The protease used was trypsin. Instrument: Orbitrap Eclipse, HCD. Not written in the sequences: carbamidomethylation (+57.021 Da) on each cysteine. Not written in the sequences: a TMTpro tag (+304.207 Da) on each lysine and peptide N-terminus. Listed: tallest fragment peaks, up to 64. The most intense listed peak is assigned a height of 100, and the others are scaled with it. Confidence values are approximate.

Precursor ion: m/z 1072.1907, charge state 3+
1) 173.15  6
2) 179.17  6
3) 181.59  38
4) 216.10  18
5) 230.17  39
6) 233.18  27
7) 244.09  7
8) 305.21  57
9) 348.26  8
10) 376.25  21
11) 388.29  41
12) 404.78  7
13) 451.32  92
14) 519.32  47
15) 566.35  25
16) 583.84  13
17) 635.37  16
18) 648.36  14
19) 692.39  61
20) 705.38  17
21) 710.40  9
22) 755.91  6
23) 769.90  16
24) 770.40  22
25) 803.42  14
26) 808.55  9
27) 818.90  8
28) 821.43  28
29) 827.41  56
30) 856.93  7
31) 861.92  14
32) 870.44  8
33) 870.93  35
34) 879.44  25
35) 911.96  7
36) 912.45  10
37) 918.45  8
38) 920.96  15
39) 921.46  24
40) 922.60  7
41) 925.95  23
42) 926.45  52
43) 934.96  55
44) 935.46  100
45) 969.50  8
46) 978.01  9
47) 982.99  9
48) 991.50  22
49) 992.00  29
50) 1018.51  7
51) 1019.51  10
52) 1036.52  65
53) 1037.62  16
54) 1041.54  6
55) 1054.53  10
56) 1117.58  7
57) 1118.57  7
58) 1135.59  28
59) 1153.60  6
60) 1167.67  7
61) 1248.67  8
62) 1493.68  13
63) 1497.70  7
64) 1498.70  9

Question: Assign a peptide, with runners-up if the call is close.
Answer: {"AKNDEENEDSQLVTNEGS[Phospho]DK": "secure, 99%"}

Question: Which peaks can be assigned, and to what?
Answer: y1 451.32, y2 566.35, b1 376.25, b2 808.55, b2^2 404.78, b3 922.60, b4 1037.62, b4^2 519.32, b5^2 583.84, b6^2 648.36, b7^2 705.38, b8^2 769.90, b9^2 827.41, b10^2 870.93, b11^2 934.96, b12^2 991.50, y3-H3PO4 635.37, y4-H3PO4 692.39, y5-H3PO4 821.43, y7-H3PO4 1036.52, y8-H3PO4 1135.59, y9-H3PO4 1248.67, b9-NH3^2 818.90, b10-H2O^2 861.92, b11-H2O^2 925.95, b11-NH3^2 926.45, b12-NH3^2 982.99, a1 348.26, SQ internal 216.10, EN internal 244.09, intact tag 305.21, b8^2 isotope 770.40, b11^2 isotope 935.46, b12^2 isotope 992.00

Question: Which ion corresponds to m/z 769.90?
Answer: At m/z 769.90: b8^2, corresponding to the first 8 residues (AKNDEENE), charge 2+.

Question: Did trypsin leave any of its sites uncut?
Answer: The chain stayed uncut after K2, which makes 1.

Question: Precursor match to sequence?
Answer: The expected m/z is 1072.1905, making the error +0.2 ppm.

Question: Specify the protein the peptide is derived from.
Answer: Kelch domain-containing protein, putative (PF3D7_1468100, Q8IKF6), residues 1703 to 1722.